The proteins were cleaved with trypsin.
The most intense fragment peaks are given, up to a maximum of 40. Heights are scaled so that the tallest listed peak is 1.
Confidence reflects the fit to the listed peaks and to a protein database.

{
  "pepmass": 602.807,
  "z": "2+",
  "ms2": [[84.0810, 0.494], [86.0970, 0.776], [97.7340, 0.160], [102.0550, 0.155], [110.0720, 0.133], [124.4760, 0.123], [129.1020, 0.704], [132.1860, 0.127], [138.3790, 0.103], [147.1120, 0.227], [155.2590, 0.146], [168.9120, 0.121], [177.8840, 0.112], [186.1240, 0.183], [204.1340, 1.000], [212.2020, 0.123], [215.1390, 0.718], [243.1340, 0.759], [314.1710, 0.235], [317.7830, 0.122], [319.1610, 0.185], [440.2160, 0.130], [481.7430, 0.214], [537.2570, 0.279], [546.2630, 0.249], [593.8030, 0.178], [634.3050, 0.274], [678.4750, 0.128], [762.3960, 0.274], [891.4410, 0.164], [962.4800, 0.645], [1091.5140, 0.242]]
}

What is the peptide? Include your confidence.
LEAEKESVDGK
Probability correct: 0.99

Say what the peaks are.
y1 +K 147.1120
y2 +G 204.1340
y3 +D 319.1610
y6 +ESV 634.3050
y7 +K 762.3960
y8 +E 891.4410
y9 +A 962.4800
y9^2 481.7430
y10 +E 1091.5140
y10^2 546.2630
b2 +LE 243.1340
b3 +A 314.1710
y1-18 129.1020
y2-18 186.1240
y10-18^2 537.2570
a2 215.1390
precursor-18^2 593.8030
imm(K-17) 84.0810
imm(L/I) 86.0970
imm(E) 102.0550